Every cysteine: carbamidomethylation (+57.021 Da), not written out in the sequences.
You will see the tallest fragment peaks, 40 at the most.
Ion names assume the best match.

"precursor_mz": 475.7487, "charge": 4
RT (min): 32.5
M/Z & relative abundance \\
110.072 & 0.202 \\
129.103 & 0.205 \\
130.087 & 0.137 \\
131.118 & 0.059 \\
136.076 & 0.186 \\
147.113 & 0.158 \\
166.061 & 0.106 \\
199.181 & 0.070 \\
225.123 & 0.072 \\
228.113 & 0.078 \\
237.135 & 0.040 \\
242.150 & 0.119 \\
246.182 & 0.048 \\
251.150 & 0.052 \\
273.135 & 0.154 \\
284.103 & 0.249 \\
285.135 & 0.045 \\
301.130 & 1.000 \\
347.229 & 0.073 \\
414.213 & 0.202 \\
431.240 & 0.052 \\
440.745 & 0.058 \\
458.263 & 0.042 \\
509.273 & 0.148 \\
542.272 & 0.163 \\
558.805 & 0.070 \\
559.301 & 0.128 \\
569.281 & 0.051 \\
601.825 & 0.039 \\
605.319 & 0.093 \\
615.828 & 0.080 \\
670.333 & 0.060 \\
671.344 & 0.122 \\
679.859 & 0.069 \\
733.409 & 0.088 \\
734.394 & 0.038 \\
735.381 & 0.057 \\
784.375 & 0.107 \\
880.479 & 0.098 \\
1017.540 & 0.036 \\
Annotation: imm(H) at 110.07, y1-H2O at 129.10, y1-NH3 at 130.09, imm(Y) at 136.08, y1 at 147.11, internal-VH at 237.14, internal-LQ at 242.15, y2 at 246.18, internal-HL at 251.15, a2 at 273.14, internal-HF at 285.14, b2 at 301.13, y3 at 347.23, b3 at 414.21, y7^2 at 440.75, y4-H2O at 458.26, y8^2 at 509.27, b4 at 542.27, y9^2 at 558.81, y5 at 605.32, y10^2 at 615.83, b5 at 670.33, y11-NH3^2 at 671.34, y11^2 at 679.86, y6 at 733.41, y12-NH3^2 at 735.38, b6 at 784.38, y7 at 880.48, y8 at 1017.54
Call: YHLQQNVHFKEETVK (prob. 99%)
Molecular formula: C86H130N24O25
Error: +0.9 ppm
Intensity explained: 81%
Measured neutral mass: 1898.966 Da
Order not fixed by the main ion series: Y1-H2

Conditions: This sample is of Homo sapiens origin. Proteolytic enzyme: trypsin. Peptides were fragmented with HCD.